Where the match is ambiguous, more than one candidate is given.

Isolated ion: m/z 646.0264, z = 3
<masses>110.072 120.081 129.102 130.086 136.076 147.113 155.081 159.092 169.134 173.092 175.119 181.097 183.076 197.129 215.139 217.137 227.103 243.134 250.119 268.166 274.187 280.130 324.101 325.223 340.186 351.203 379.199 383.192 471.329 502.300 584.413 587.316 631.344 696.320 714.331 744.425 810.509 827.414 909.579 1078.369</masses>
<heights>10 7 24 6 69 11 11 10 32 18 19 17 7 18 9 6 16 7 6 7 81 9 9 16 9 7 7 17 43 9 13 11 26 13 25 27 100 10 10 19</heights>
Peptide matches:
1. EAPVADTTEIVPEIPVKK (highly likely)
PTMs: none
Calculated monoisotopic mass: 1935.0565 Da
Error: +0.5 ppm
Intensity explained: 39%
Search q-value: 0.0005
Residues the ladder does not order: E1-I10, P12-E13, P15-K17
Fragment matches: y1 at 147.11; y4 at 471.33; y5 at 584.41; y7 at 810.51; y8 at 909.58; y1-H2O at 129.10; y1-NH3 at 130.09; b2-H2O at 183.08; b3-H2O at 280.13; b4-H2O at 379.20; a2 at 173.09; APV internal at 268.17; PVK internal at 325.22; PEI internal at 340.19; PVAD internal at 383.19

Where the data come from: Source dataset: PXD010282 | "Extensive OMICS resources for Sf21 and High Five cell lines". Organisms in this study: Spodoptera frugiperda and Trichoplusia ni. Experimental condition: strain: Sf21; material: cells; extract: tryptic peptides, high pH reversed-phase prefractionated; method: MaxQuant Andromeda peak list, HCD FTMS. Proteins were subjected to digestion with trypsin. Charge deconvolution was applied to those fragments whose charge was readable.